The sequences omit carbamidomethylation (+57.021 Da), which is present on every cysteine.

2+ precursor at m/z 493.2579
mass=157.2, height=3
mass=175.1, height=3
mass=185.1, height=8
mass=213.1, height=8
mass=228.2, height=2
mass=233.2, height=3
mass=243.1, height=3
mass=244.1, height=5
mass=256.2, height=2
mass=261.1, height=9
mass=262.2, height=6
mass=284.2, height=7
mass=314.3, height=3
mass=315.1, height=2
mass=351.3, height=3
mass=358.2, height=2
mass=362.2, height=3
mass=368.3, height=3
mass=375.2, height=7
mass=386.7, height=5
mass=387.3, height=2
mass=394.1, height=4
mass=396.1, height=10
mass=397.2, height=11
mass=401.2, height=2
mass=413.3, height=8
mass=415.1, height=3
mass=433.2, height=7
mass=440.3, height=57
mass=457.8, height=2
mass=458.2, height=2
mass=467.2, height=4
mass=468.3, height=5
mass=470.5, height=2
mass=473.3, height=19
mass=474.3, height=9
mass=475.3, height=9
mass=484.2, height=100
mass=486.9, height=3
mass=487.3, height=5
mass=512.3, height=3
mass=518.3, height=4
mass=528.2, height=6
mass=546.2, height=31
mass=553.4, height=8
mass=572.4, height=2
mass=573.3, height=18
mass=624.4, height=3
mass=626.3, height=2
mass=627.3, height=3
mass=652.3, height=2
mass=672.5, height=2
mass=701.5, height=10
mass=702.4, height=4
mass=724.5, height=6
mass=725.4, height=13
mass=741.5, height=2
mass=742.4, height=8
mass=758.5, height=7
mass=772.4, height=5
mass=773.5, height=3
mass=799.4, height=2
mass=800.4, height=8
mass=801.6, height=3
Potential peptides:
- METAIPAPR [near certain, 99%]
Mods: none; Precursor error: -5.1 ppm; Intensity explained: 49%; Taxon: Prymnesium parvum; Measured neutral mass: 984.501 Da; Residues whose order the peaks leave open: M1-E2, P6-P8
Matched peaks: 175.1 y1; 440.3 y4; 553.4 y5; 624.4 y6; 725.4 y7; 261.1 b2; 362.2 b3; 433.2 b4; 546.2 b5; 157.2 y1-H2O; 243.1 b2-H2O; 415.1 b4-H2O; 528.2 b5-H2O; 233.2 a2; 484.2 parent-H2O²⁺

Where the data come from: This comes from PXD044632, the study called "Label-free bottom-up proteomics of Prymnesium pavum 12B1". Taxon: Prymnesium parvum. Conditions of this sample: strain: 12B1; material: lyophilized cell pellet; extract: tryptic peptides (urea/SDS lysate). Proteins were digested with trypsin. Spectra were acquired by CID fragmentation; the instrument was Orbitrap Fusion. Fragment masses are of low resolution, good to about 0.5 m/z.